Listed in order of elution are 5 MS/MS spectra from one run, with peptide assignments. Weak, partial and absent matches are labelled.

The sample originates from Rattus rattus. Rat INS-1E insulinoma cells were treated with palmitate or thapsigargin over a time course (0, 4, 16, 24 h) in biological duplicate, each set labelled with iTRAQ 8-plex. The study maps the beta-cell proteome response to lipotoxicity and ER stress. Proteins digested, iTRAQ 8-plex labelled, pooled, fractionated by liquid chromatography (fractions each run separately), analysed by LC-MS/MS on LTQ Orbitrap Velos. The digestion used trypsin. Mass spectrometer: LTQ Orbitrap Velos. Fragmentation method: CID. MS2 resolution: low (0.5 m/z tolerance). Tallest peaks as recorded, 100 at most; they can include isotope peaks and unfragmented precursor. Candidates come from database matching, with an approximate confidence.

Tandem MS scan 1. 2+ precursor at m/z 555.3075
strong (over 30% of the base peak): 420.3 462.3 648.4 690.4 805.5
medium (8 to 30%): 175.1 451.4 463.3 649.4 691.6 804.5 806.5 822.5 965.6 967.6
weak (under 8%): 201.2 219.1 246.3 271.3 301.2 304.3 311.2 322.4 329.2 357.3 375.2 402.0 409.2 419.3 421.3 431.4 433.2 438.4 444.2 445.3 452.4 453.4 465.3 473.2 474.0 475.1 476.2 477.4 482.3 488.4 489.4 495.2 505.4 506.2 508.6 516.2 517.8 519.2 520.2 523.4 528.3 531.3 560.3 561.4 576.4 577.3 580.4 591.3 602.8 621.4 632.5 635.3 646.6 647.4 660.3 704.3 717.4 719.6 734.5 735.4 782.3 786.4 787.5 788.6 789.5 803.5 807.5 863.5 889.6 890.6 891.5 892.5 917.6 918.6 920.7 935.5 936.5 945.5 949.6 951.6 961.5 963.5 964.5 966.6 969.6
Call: [+304.2054]-DLDSSLR (confidence 90%)
Matched intensity: 53% | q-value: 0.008
Peaks accounted for: y1 175.1, y3 375.2, b1 420.3, b1 13C 421.3, y4-H2O 444.2, y4 462.3, y4 13C 463.3, a2 505.4, y5-NH3 560.3, y5 577.3, b3 648.4, b3 13C 649.4, y6 690.4, y6 13C 691.6, b4-H2O 717.4, b4 735.4, b5-H2O 804.5, b5 822.5, b6-H2O 917.6, b6 935.5, b6 13C 936.5

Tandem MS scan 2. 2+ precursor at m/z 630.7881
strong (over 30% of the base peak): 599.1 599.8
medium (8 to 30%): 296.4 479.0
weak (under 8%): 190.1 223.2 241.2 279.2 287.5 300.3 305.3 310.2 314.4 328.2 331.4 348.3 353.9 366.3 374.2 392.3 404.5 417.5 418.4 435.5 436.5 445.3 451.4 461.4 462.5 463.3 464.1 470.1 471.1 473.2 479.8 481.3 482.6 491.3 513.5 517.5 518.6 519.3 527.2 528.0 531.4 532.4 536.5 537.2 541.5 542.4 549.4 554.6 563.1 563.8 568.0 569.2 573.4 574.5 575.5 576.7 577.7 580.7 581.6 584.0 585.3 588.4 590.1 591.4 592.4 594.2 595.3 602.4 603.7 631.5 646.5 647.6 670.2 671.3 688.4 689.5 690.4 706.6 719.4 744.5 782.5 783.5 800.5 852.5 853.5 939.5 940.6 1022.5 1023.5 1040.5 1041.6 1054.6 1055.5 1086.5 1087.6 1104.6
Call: [+42.0106]-M[+15.9949]DSYDLFRR (confidence 95%)
Matched intensity: 21% | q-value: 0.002
Peaks accounted for: y4++ 296.4, y3-NH3 461.4, y3-NH3 13C 462.5, y7++ 479.0, y4 591.4, y4 13C 592.4, y5-NH3 689.5, y5-NH3 13C 690.4

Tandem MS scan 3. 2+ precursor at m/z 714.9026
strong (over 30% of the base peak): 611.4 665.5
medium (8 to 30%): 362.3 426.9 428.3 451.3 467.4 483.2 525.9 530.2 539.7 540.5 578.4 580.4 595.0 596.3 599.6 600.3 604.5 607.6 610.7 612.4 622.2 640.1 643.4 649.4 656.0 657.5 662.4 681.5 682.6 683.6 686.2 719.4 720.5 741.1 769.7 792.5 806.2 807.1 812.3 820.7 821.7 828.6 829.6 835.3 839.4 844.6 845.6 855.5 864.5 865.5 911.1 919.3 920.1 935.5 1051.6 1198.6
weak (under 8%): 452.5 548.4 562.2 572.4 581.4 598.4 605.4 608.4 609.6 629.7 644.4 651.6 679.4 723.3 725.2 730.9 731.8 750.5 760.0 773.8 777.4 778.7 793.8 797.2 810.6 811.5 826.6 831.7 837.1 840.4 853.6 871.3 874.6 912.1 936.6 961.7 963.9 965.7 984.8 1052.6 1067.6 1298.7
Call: unidentified

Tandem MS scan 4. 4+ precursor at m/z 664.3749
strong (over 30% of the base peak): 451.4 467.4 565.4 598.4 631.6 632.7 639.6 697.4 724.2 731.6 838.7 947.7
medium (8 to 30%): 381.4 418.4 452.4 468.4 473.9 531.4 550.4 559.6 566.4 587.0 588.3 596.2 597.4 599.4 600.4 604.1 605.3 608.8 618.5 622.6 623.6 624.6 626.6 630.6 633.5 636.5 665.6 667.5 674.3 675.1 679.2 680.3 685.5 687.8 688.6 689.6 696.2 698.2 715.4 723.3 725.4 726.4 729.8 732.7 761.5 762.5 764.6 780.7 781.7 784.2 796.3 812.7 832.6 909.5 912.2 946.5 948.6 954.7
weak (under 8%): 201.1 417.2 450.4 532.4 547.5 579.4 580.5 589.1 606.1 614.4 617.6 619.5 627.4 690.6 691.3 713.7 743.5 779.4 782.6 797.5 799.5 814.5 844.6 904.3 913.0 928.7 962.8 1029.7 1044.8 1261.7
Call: no confident match

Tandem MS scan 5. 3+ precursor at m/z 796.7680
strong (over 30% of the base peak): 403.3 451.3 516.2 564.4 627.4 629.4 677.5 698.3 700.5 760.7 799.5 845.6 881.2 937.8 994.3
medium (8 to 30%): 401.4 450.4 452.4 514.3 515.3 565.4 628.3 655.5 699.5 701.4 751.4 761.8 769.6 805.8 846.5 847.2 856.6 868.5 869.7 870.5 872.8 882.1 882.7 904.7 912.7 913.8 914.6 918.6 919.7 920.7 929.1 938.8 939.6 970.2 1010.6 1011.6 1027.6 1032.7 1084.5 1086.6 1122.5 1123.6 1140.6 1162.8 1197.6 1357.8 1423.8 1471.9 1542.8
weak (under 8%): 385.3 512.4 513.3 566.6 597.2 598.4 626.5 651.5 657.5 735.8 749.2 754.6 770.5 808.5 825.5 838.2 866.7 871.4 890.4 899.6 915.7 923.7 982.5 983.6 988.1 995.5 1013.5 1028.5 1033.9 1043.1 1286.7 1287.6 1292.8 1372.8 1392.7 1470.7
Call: unidentified